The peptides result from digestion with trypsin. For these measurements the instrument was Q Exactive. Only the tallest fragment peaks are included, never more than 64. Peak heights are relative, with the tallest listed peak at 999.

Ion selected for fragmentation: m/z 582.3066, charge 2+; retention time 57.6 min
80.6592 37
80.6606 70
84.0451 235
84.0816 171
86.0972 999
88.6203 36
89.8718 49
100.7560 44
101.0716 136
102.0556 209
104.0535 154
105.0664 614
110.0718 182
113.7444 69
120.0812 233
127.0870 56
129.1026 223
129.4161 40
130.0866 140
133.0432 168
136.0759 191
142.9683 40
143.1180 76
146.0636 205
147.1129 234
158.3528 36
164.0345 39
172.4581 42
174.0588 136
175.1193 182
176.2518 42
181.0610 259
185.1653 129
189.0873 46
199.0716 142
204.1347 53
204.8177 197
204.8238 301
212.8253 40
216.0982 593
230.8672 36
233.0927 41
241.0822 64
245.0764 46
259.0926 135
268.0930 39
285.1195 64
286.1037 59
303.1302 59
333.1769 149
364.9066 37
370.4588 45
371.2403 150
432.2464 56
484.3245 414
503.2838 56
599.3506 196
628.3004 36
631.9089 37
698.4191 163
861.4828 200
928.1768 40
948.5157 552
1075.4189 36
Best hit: SQSYVDLPVR 0.99
Molecular formula: C51H82N14O17; Intensity explained: 45%; Backbone bonds with an ion: 7 of 9; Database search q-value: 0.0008
Fragment ions: 86.0972 Imm-L/I, 216.0982 b2, 948.5157 y8, 484.3245 y4, 84.0451 Imm-Q-NH3, 861.4828 y7, 599.3506 y5, 136.0759 Imm-Y, 175.1193 y1, 698.4191 y6, 371.2403 y3, 199.0716 b2-NH3, 101.0716 Imm-Q, 285.1195 b3-H2O, 286.1037 b3-NH3, 303.1302 b3